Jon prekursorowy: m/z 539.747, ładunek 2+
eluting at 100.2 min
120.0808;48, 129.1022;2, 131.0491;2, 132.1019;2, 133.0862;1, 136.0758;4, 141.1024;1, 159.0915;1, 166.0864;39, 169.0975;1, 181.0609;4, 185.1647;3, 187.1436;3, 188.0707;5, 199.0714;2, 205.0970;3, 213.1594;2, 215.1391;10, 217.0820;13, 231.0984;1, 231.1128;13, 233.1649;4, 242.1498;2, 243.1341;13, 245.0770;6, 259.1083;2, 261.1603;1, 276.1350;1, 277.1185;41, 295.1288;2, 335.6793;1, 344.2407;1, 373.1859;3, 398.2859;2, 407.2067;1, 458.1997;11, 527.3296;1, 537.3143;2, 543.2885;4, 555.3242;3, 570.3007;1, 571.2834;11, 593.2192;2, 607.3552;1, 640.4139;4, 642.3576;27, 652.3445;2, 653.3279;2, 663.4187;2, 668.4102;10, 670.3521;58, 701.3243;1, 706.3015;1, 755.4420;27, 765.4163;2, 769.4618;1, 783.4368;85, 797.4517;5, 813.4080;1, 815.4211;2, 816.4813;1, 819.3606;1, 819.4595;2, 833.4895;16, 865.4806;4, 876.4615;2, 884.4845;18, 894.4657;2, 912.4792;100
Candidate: DEYNALPAW
Reliability: fairly confident, 90%
Formula: C50H67N11O16 | Share of listed intensity explained: 5% | Backbone bonds with an ion: 5 of 8 | From protein: Supervillin (SVIL, O95425) | Position in protein: 2194-2202 | Precursor neutral mass: 1077.479 Da | Order not fixed by the main ion series: D1-E2, Y3-A5
Fragment ions:
mz,ion
136.08,imm Y
159.09,imm W
205.10,y1
217.08,a2
245.08,b2
276.14,y2
373.19,y3
593.22,b5
706.30,b6

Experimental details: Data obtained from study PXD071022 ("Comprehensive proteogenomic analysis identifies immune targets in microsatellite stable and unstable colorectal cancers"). Sample origin: Homo sapiens. Conditions of this sample: material: primary tumor tissue (large intestine); clinical group: colorectal adenocarcinoma; extract: HLA class I peptides (W6/32 immunoprecipitation). Digestion enzyme: none used. Acquired on Orbitrap Ascend.